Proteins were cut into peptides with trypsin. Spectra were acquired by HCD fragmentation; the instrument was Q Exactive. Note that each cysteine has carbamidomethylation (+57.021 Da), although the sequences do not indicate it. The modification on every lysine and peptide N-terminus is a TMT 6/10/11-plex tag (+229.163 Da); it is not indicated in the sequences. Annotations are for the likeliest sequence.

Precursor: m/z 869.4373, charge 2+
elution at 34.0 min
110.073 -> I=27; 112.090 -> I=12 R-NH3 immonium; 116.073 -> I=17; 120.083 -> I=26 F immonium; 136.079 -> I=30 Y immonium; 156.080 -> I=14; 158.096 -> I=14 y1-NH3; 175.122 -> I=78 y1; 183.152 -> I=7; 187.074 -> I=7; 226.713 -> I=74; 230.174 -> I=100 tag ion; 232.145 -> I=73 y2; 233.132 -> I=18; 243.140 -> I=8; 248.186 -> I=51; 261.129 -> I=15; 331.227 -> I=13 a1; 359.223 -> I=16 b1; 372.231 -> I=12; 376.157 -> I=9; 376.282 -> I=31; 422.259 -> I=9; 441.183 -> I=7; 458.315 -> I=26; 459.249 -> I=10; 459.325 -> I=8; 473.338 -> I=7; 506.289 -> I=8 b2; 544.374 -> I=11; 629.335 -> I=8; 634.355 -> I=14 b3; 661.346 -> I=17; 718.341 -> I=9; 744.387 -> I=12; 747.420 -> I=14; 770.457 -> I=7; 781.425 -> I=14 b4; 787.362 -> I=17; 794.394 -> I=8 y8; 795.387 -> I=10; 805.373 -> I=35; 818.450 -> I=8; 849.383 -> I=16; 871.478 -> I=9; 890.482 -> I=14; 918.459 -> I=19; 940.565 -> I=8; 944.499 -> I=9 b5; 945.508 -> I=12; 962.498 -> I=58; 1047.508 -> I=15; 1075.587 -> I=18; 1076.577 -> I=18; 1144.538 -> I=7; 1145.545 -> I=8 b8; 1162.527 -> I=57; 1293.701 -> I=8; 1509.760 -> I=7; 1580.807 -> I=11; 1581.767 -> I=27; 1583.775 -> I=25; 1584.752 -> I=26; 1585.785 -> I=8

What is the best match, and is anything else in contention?
1. EFQFYSGGVFDGR (99%)